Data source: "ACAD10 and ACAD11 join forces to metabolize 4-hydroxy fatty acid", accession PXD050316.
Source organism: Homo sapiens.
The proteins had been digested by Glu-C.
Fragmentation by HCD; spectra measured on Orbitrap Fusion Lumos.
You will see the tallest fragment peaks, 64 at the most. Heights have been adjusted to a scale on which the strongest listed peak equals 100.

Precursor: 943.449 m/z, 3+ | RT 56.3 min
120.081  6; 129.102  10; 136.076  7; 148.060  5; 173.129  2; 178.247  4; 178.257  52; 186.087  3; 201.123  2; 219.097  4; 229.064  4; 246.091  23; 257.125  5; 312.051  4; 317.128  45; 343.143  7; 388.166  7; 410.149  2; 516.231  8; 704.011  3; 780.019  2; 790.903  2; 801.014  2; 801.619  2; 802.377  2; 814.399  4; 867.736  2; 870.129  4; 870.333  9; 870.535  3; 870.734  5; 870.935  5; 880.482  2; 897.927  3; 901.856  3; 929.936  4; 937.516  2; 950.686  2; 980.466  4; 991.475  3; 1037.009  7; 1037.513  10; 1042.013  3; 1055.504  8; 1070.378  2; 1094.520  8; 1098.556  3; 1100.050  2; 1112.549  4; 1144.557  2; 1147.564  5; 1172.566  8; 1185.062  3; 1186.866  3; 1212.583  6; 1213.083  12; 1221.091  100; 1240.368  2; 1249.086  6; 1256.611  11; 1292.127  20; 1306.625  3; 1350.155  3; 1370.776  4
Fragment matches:
  148.06 y1 +E
  219.10 y2 +A
  929.94 y15²⁺
  980.47 y16²⁺ +T
  1037.01 y17²⁺ +L
  1094.52 y18²⁺ +D
  1172.57 y20²⁺ +GV
  1221.09 y21²⁺ +P
  1256.61 y22²⁺ +A
  1292.13 y23²⁺ +A
  246.09 b2 +MN
  317.13 b3 +A
  388.17 b4 +A
  1185.06 b21²⁺
  1249.09 b22²⁺ +Q
  1212.58 y21-NH3²⁺
  229.06 b2-NH3
  186.09 internal-NA
  257.13 internal-NAA
  136.08 Y immonium
  1037.51 y17²⁺+i
  1213.08 y21-NH3²⁺+i
Peptide: MNAAPGVDLTQLLNNMRSQYEQLAE and a sodium ion in place of a proton (+21.982 Da), position not fixed by the fragments (90%)
Source protein: Keratin, type I cytoskeletal 10 (KRT10, P13645); Protein positions: 306-330; Protein's organism: Homo sapiens